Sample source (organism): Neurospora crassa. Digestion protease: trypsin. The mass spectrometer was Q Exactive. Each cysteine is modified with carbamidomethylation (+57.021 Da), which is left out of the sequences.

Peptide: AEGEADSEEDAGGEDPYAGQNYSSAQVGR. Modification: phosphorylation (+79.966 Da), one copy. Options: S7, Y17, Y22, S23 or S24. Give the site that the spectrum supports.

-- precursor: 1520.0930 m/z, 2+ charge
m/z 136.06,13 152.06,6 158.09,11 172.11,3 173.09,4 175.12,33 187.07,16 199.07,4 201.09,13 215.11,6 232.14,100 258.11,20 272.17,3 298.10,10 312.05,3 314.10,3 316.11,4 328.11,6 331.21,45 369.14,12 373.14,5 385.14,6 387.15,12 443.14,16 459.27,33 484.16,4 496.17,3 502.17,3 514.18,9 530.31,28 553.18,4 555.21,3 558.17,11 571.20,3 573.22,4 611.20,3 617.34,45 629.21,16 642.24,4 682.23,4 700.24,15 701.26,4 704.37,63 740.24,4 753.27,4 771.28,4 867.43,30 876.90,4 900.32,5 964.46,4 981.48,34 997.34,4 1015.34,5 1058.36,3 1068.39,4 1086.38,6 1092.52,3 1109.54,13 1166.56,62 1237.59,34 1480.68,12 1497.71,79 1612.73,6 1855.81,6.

AEGEADS(+79.97)EEDAGGEDPYAGQNYSSAQVGR, modified at S7. Modification at S7 explains y14 at 1497.71, y15 at 1612.73 and y18 at 1855.81; modification at Y17 does not. Agreement with y11 at 1166.56, y12 at 1237.59 and y14 at 1497.71 is found for S7 but not for Y22. Placement on S7 fits y7 at 704.37, y11 at 1166.56 and y14 at 1497.71; placement on S23 does not.

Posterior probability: 99%
Ions assigned:
175.12 y1
232.14 y2
331.21 y3
459.27 y4
530.31 y5
617.34 y6
704.37 y7
867.43 y8
981.48 y9
1109.54 y10
1166.56 y11
1237.59 y12
1497.71 y14
1612.73 y15
1855.81 y18
201.09 b2
258.11 b3
387.15 b4
573.22 b6
158.09 y1-NH3
215.11 y2-NH3
964.46 y9-NH3
1092.52 y10-NH3
1480.68 y14-NH3
369.14 b4-H2O
555.21 b6-H2O
642.24 b7-H3PO4
771.28 b8-H3PO4
900.32 b9-H3PO4
1015.34 b10-H3PO4
1086.38 b11-H3PO4
173.09 a2
187.07 EG internal
298.10 EGE-H2O internal
316.11 EGE internal
373.14 GEAD internal